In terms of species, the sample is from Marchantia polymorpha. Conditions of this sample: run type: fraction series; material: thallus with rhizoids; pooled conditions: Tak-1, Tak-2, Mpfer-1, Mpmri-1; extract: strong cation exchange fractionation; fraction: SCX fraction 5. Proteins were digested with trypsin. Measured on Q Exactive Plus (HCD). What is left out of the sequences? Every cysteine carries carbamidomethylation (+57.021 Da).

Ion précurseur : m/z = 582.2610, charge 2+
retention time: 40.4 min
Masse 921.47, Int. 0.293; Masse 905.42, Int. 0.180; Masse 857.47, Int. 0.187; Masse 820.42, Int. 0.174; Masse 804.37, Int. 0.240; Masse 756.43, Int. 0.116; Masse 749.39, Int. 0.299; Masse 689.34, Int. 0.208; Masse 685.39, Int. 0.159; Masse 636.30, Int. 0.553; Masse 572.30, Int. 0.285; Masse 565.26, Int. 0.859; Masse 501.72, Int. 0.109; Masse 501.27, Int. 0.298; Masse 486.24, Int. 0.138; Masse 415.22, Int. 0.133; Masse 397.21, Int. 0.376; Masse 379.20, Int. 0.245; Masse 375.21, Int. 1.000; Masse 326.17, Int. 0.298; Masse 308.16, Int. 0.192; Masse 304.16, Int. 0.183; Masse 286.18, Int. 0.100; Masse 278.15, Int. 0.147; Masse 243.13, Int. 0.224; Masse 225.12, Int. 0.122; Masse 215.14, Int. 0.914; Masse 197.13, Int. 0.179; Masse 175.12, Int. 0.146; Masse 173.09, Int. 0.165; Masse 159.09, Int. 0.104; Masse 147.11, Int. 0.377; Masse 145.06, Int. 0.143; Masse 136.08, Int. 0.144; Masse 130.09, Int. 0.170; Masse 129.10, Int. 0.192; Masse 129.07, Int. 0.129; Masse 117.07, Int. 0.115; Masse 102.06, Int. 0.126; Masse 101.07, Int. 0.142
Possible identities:
* GSNTDWQPMK, probability 0.99
PTMs: none
Calculated mass: 1162.5077 Da
Explained intensity: 32%
Backbone bonds with an ion: 7 of 9
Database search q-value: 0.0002
Peak assignments: y1 147.11; y2 278.15; y3 375.21; y5 689.34; y6 804.37; y7 905.42; b2 145.06; y1-H2O 129.10; y1-NH3 130.09; y4-NH3 486.24; y8-NH3++ 501.72; a2 117.07; imm(Q) 101.07; imm(W) 159.09